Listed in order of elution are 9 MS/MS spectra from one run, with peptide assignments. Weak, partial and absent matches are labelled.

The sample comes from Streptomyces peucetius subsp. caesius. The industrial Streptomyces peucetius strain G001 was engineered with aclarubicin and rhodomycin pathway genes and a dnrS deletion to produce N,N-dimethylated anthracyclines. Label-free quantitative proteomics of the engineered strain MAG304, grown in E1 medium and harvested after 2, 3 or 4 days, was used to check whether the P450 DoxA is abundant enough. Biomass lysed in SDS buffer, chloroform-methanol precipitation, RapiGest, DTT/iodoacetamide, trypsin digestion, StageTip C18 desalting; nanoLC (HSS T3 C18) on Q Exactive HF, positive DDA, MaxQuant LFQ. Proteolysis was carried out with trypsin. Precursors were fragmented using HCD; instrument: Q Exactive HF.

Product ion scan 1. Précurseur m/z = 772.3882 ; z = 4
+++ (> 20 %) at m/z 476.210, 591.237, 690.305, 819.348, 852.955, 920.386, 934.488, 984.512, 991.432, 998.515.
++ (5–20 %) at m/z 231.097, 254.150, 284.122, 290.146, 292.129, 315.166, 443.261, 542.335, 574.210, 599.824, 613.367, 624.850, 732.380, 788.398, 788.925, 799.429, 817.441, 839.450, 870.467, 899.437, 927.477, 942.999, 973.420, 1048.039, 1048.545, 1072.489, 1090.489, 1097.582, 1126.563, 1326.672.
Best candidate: KTNVVAGEAGGITQHIGAYQVATEVN(+0.98)GEDR with an M+1 precursor (90%)
Modifications: deamidation on N26; Matched intensity: 87%; Order not shown by the fragments: K1-V4, G7-E8, I12-T13, Q14-H15, G27-E28, D29-R30
Assigned peaks: 290.146 y2, 476.210 y4, 591.237 y5, 690.305 y6, 819.348 y7, 920.386 y8, 991.432 y9, 443.261 b4, 542.335 b5, 613.367 b6, 799.429 b8, 870.467 b9, 984.512 b11, 599.824 b13^2+, 732.380 b15^2+, 788.925 b16^2+, 817.441 b17^2+, 852.955 b18^2+, 934.488 b19^2+, 998.515 b20^2+, 574.210 y5-17, 973.420 y9-18, 1072.489 y10-18, 231.097 internal TE, 292.129 internal YQ, 315.166 internal TNV

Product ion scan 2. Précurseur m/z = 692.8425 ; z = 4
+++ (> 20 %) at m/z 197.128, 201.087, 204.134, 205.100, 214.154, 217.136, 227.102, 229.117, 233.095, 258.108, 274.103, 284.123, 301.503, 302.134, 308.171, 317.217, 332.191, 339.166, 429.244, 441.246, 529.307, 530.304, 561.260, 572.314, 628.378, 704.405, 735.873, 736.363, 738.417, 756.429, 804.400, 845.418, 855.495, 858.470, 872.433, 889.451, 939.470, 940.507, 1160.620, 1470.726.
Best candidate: AETMLGDTAVAVHPDDERYQHLIGK with an M+2 precursor (90%)
Modifications: none; Matched intensity: 36%; Order not shown by the fragments: A1-E2, M4-V10, A11-V12, P14-D16, E17-R18, Y19-L22, G24-K25
Assigned peaks: 204.134 y2, 317.217 y3, 858.470 y7, 572.314 y9^2+, 1470.726 y12, 735.873 y12^2+, 804.400 y13^2+, 889.451 y15^2+, 201.087 b2, 302.134 b3, 845.418 y14-17^2+, 284.123 b3-18, 274.103 internal GDT, 308.171 internal AVH

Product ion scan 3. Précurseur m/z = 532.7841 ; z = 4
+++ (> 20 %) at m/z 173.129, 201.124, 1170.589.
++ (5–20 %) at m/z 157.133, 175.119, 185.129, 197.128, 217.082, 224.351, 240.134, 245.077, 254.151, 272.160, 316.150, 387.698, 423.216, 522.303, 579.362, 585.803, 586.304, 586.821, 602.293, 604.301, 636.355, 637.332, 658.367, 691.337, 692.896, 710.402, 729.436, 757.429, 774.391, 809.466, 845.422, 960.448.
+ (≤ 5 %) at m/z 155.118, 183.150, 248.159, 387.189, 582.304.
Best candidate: TVIASLDEKPLDAHDAYLR with an M+1 precursor (90%)
Modifications: none; Matched intensity: 68%; Order not shown by the fragments: T1-V2, I3-K9, P10-L11, A16-L18
Assigned peaks: 175.119 y1, 522.303 y4, 637.332 y5, 774.391 y6, 387.698 y6^2+, 845.422 y7, 423.216 y7^2+, 960.448 y8, 1170.589 y10, 585.803 y10^2+, 201.124 b2, 173.129 a2, 157.133 internal IA-28, 185.129 internal IA, 217.082 internal DE-28, 245.077 internal DE, 254.151 internal IAS-18, 272.160 internal IAS, 316.150 internal SLD, 387.189 internal ASLD, 586.304 y10^2+ M+1

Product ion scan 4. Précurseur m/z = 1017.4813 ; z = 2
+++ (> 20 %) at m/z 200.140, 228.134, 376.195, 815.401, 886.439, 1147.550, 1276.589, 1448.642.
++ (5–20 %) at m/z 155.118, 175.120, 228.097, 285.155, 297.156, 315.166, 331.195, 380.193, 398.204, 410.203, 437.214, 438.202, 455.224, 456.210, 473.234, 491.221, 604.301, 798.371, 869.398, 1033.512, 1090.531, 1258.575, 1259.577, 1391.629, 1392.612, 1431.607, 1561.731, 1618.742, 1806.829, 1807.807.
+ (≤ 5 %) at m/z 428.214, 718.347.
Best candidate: (+57.02)-GLSTGLGDEGGFAPNLDSNR (60%)
Assigned peaks: 175.120 y1, 376.195 y3, 491.221 y4, 604.301 y5, 718.347 y6, 815.401 y7, 886.439 y8, 1033.512 y9, 1090.531 y10, 1147.550 y11, 1276.589 y12, 1391.629 y13, 1448.642 y14, 1561.731 y15, 1618.742 y16, 1806.829 y18, 228.134 b2, 315.166 b3, 473.234 b5, 798.371 y7-17, 1258.575 y12-18, 1259.577 y12-17, 1431.607 y14-17, 297.156 b3-18, 398.204 b4-18, 455.224 b5-18, 869.398 b9-18, 200.140 a2

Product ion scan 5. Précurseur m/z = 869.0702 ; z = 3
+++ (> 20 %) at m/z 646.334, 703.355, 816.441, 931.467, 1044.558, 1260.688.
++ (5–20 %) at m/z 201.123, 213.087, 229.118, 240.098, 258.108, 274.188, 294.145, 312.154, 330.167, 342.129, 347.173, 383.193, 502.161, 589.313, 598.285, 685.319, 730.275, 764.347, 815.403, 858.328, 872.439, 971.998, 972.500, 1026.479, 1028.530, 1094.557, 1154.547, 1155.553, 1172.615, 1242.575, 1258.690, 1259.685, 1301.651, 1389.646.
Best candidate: ETVASGASPDEC(+57.02)VEQIDIGGPSMVR with an M+1 precursor (90%)
Modifications: carbamidomethylation on C12; Matched intensity: 69%; Order not shown by the fragments: E1-V3, A4-V13, P21-M23, V24-R25
Assigned peaks: 274.188 y2, 589.313 y5, 646.334 y6, 703.355 y7, 816.441 y8, 931.467 y9, 1044.558 y10, 1172.615 y11, 1301.651 y12, 330.167 b3, 213.087 b2-18, 312.154 b3-18, 383.193 b4-18, 598.285 b7-18, 685.319 b8-18, 201.123 internal TV, 229.118 internal VE, 240.098 internal EQ-18, 258.108 internal EQ, 342.129 internal PDE, 502.161 internal PDEC(+57.02), 730.275 internal PDEC(+57.02)VE

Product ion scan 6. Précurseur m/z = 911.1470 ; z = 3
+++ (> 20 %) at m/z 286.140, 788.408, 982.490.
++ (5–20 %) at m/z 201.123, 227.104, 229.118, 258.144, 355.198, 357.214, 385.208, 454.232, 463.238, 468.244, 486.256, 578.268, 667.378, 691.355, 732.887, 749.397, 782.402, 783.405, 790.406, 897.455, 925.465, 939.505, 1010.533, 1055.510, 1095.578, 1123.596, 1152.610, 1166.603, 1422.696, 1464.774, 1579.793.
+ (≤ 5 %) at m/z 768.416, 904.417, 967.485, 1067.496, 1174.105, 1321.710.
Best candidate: DLGVTPEKVNVN(+0.98)GGAIALGHPIGMSGAR (99%)
Modifications: deamidation on N12; Matched intensity: 89%; Order not shown by the fragments: D1-L2, P6-E7, K8-V9, N10-V11, G13-I16, G23-R28
Assigned peaks: 578.268 y6, 691.355 y7, 788.408 y8, 925.465 y9, 463.238 y9^2+, 982.490 y10, 1095.578 y11, 1166.603 y12, 1464.774 y16, 732.887 y16^2+, 1579.793 y17, 790.406 y17^2+, 1010.533 y21^2+, 1123.596 y23^2+, 1174.105 y24^2+, 229.118 b2, 286.140 b3, 385.208 b4, 486.256 b5, 939.505 b9, 1152.610 b11, 783.405 b16^2+, 454.232 y9-18^2+, 468.244 b5-18, 201.123 a2, 258.144 a3, 357.214 a4, 227.104 internal PE, 355.198 internal PEK, 667.378 internal PEKVNV

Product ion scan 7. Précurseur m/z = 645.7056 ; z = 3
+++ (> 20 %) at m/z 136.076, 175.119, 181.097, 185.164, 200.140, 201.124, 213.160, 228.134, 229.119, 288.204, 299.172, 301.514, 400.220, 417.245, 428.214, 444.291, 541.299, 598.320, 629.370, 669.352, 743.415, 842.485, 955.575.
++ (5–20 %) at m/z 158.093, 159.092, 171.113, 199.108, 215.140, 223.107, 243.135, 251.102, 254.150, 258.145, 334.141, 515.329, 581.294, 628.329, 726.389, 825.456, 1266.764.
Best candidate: (+57.02)-VAAELGAPTILVNNAGVLR (75%)
Assigned peaks: 175.119 y1, 288.204 y2, 444.291 y4, 515.329 y5, 629.370 y6, 743.415 y7, 842.485 y8, 955.575 y9, 1266.764 y12, 228.134 b2, 299.172 b3, 428.214 b4, 541.299 b5, 598.320 b6, 669.352 b7, 158.093 y1-17, 726.389 y7-17, 825.456 y8-17, 200.140 a2, 400.220 a4, 171.113 internal LG, 181.097 internal PT-18, 185.164 internal LV-28, 199.108 internal PT, 213.160 internal LV, 215.140 internal TI, 243.135 internal EL

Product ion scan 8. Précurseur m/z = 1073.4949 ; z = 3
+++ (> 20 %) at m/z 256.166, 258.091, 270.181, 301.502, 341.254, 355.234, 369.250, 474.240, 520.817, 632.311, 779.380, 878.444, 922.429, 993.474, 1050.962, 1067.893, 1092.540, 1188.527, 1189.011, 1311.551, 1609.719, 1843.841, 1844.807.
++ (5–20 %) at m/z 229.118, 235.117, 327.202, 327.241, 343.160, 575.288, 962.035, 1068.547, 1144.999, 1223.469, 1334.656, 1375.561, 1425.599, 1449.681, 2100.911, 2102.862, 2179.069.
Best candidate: IVGVVENMSGMPC(+57.02)PHC(+57.02)DEIVDVFGTGGGQR with an M+1 precursor (85%) or IVGVVEN(+0.98)MSGMPC(+57.02)PHC(+57.02)DEIVDVFGTGGGQR (15%)
Modifications: carbamidomethylation on C13 and carbamidomethylation on C16; Matched intensity: 76%; Order not shown by the fragments: I1-G3, E6-M8, G10-M11, P12-C13, P14-H15, E18-I19, G26-R30
Assigned peaks for the first candidate: 474.240 y5, 575.288 y6, 632.311 y7, 779.380 y8, 878.444 y9, 993.474 y10, 1092.540 y11, 1334.656 y13, 1449.681 y14, 1609.719 y15, 1843.841 y17, 922.429 y17^2+, 2100.911 y19, 1050.962 y19^2+, 1144.999 y21^2+, 1188.527 y22^2+, 1375.561 y25^2+, 270.181 b3, 369.250 b4, 341.254 a4, 229.118 internal VE, 235.117 internal PH, 256.166 internal VGV, 258.091 internal PC(+57.02), 343.160 internal VEN, 355.234 internal VGVV

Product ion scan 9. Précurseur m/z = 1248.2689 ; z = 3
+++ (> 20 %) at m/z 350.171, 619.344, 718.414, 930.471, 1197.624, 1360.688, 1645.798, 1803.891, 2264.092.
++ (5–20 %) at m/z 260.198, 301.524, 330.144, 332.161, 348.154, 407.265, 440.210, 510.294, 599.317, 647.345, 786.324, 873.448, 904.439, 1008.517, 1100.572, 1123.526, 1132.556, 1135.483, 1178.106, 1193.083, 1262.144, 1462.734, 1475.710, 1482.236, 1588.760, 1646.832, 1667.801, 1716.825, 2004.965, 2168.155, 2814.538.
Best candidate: SYVLQDDEGQITEPYSISAGLDYPGIGPEHSYLK with an M+1 precursor (90%)
Modifications: none; Matched intensity: 66%; Order not shown by the fragments: S1-V3, L4-Q10, I11-E13, P14-I17, S18-A19, G20-L21, G25-I26, P28-E29, S31-Y32, L33-K34
Assigned peaks: 260.198 y2, 510.294 y4, 647.345 y5, 873.448 y7, 930.471 y8, 1100.572 y10, 1197.624 y11, 599.317 y11^2+, 1360.688 y12, 1475.710 y13, 1645.798 y15, 1803.891 y17, 2264.092 y21, 1132.556 y21^2+, 350.171 b3, 1135.483 b10, 332.161 b3-18, 330.144 internal PYS-18, 348.154 internal PYS